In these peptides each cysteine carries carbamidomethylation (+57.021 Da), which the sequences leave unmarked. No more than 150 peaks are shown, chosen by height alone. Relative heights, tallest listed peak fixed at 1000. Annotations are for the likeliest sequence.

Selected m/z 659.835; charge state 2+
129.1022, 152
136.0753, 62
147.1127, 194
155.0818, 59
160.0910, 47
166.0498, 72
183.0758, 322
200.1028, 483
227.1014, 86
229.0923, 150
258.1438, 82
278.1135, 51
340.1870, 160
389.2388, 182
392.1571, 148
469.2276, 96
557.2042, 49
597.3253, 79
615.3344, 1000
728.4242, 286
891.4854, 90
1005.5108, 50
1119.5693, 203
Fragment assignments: y1 = 147.1127, y3 = 389.2388, y5 = 615.3344, y6 = 728.4242, y7 = 891.4854, y9 = 1119.5693, b2 = 200.1028, y1-H2O = 129.1022, y2-H2O = 258.1438, y5-H2O = 597.3253, b2-NH3 = 183.0758, internal-PE = 227.1014, internal-NN = 229.0923, internal-NY = 278.1135, internal-LPE = 340.1870, internal-NNY = 392.1571, internal-PEIE = 469.2276, imm(Y) = 136.0753
Top candidate: AQNNYLPEIEK (0.99)
Mods: none
Elemental formula: C58H91N15O20
Monoisotopic mass: 1317.6565 Da
Backbone bonds with an ion: 6 of 10
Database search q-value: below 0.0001
Protein match: Helix-turn-helix domain-containing protein (NMQ05_12465, A0ACD4B2Q4)
Location: 150-160
Observed mass: 1317.655 Da

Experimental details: The sample under study is from Microbacterium sp. Recorded for this sample: strain: HG3. Enzyme used for proteolysis: trypsin. Mass spectrometer used: Q Exactive HF.